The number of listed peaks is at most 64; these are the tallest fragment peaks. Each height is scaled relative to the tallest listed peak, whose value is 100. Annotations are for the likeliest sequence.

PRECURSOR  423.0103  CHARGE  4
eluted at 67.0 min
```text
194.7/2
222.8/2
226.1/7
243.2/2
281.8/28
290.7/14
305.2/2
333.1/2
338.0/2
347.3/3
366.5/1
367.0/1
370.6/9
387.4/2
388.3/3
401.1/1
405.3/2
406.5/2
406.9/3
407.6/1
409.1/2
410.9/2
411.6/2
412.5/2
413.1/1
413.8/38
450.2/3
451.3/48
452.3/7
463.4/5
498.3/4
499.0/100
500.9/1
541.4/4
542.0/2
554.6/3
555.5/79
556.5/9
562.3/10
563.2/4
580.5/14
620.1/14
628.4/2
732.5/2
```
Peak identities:
- 451.3: y_1 +K[TMTpro]
- 226.1: y_1++
- 580.5: y_2 +E
- 290.7: y_2++
- 347.3: y_3++ +L
- 406.9: b_4++
- 463.4: b_5++ +L
- 499.0: b_6++ +A
- 555.5: b_7++ +L
- 562.3: y_2-H2O
- 620.1: b_8++ or y_8-H2O++
- 452.3: y_1 isotope
- 563.2: y_2-H2O isotope
Ranking:
  [TMTpro]-QHIELALEK[TMTpro] - very high, 98%
Chemical formula: C64[13C]14H131N15[15N]4O21; Monoisotopic mass: 1688.0118 Da; Bond coverage: 5 of 8; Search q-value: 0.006; Protein match: MICOS complex subunit Mic60 (Immt, Q8CAQ8); Residues: 427-435; Protein's organism: Mus musculus; Precursor neutral mass: 1688.012 Da

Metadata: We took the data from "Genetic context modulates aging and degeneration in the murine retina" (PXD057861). In terms of species, the sample is from Mus musculus. The sample: material: retina; mixed conditions: nine mouse strains at 4, 12 and 18 months, both sexes, plus pooled carrier channel. Digest: trypsin. Run on Orbitrap Eclipse, fragmented with CID. Expect fragment mass errors of up to 0.5 m/z.